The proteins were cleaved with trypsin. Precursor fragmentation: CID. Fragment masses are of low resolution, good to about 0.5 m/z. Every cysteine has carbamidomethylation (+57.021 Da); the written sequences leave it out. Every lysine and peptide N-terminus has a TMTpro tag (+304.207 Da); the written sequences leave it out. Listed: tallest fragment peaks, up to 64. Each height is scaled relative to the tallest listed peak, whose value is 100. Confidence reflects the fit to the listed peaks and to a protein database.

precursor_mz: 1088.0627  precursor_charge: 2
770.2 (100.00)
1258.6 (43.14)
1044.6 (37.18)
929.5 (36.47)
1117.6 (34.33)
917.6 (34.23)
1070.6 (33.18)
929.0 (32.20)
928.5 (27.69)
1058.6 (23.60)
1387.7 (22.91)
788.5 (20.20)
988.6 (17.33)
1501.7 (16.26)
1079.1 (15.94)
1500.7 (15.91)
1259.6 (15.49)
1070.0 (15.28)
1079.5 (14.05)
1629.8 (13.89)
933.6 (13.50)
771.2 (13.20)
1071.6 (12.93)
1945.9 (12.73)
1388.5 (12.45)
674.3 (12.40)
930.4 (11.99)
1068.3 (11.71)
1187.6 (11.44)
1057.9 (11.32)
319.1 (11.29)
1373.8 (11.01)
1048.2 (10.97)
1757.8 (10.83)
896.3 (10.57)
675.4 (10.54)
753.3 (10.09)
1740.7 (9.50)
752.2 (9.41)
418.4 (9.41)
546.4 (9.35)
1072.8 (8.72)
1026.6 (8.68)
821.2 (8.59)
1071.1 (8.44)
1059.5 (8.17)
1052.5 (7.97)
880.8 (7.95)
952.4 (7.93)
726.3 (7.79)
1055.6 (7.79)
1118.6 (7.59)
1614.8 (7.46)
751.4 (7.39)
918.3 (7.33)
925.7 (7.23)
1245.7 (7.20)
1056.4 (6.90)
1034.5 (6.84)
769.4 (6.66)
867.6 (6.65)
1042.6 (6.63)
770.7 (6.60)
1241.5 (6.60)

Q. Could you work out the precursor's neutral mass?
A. 2174.111 Da. Working: subtract the proton mass 1.00728 from the m/z, then multiply by 2.

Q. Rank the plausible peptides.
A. LQELEAEQQQIQEER
Confidence in the match: 99%
Close rivals: none close

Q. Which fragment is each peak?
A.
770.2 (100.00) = none
1258.6 (43.14) = y10
1044.6 (37.18) = none
929.5 (36.47) = none
1117.6 (34.33) = b7
917.6 (34.23) = b5
1070.6 (33.18) = none
929.0 (32.20) = none
928.5 (27.69) = none
1058.6 (23.60) = y8
1387.7 (22.91) = y11
788.5 (20.20) = b4
988.6 (17.33) = b6
1501.7 (16.26) = b10
1079.1 (15.94) = precursor-H2O^2
1500.7 (15.91) = y12
1259.6 (15.49) = y10 13C
1070.0 (15.28) = none
1079.5 (14.05) = none
1629.8 (13.89) = y13
933.6 (13.50) = none
771.2 (13.20) = none
1071.6 (12.93) = none
1945.9 (12.73) = none
1388.5 (12.45) = y11 13C
674.3 (12.40) = y5
930.4 (11.99) = none
1068.3 (11.71) = none
1187.6 (11.44) = y9
1057.9 (11.32) = none
319.1 (11.29) = none
1373.8 (11.01) = b9
1048.2 (10.97) = none
1757.8 (10.83) = y14
896.3 (10.57) = none
675.4 (10.54) = b3
753.3 (10.09) = none
1740.7 (9.50) = y14-NH3
752.2 (9.41) = none
418.4 (9.41) = b1
546.4 (9.35) = b2
1072.8 (8.72) = none
1026.6 (8.68) = none
821.2 (8.59) = none
1071.1 (8.44) = none
1059.5 (8.17) = y8 13C
1052.5 (7.97) = none
880.8 (7.95) = none
952.4 (7.93) = none
726.3 (7.79) = none
1055.6 (7.79) = none
1118.6 (7.59) = b7 13C
1614.8 (7.46) = b11
751.4 (7.39) = none
918.3 (7.33) = none
925.7 (7.23) = none
1245.7 (7.20) = b8
1056.4 (6.90) = none
1034.5 (6.84) = none
769.4 (6.66) = none
867.6 (6.65) = none
1042.6 (6.63) = none
770.7 (6.60) = none
1241.5 (6.60) = y10-NH3